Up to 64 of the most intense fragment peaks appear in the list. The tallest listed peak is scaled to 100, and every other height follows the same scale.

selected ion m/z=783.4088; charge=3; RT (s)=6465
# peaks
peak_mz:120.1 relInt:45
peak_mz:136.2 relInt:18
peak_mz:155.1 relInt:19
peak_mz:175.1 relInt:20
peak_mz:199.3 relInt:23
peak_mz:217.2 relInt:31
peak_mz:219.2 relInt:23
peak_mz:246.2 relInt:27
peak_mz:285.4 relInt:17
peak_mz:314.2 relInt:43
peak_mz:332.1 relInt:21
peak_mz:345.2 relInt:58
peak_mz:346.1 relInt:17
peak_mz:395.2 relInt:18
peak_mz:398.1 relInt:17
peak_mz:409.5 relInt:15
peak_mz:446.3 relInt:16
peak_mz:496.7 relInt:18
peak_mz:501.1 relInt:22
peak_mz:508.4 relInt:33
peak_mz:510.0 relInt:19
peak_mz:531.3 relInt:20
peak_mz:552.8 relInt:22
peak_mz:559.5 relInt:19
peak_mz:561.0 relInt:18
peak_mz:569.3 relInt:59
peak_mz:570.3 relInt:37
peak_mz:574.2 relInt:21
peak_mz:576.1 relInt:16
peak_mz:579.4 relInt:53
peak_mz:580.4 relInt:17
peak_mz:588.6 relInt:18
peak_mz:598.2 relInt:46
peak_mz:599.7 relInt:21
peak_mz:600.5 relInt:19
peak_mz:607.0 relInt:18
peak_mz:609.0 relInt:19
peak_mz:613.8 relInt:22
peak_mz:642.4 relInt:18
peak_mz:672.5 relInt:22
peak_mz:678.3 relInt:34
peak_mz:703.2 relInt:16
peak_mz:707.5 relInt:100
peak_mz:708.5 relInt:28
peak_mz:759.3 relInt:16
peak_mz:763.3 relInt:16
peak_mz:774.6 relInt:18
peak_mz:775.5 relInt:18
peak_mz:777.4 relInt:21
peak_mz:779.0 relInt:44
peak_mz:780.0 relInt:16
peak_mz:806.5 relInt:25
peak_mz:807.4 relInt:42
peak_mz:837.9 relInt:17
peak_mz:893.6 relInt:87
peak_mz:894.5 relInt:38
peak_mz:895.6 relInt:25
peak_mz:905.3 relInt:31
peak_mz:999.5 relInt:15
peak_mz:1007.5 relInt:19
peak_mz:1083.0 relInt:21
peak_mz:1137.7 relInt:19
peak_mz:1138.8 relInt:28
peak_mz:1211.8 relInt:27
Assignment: FALGGLIGYDFGPFSVQAYVAR (99%)
Mods: none
Matched intensity: 47%
Bond coverage: 16 of 21
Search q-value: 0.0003
Observed mass: 2347.205 Da
Order taken from the database: F1-A2, G8-D10, P13-F14
Assignments:
y1	175.1
y2	246.2
y3	345.2
y4	508.4
y5	579.4
y6	707.5
y7	806.5
y8	893.6
y10	1137.7
y11++	598.2
b2	219.2
b3	332.1
b5	446.3
b6	559.5
b7	672.5
b10	1007.5
b12	1211.8
b3-H2O	314.2
imm F	120.1
imm Y	136.2
y5 isotope	580.4
y6 isotope	708.5
y8 isotope	894.5

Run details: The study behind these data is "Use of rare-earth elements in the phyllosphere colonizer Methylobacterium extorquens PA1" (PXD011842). In terms of species, the sample is from Methylorubrum extorquens PA1. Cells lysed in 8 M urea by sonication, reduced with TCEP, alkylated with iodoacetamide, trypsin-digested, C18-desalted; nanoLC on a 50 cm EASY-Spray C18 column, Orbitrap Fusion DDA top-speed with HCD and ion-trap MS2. The sample: strain: PA1; material: bacterial cells. Peptides were generated by digestion with trypsin. The measurements used Orbitrap Fusion as the mass spectrometer and HCD for fragmentation. The fragment scans are low resolution (about ±0.5 m/z).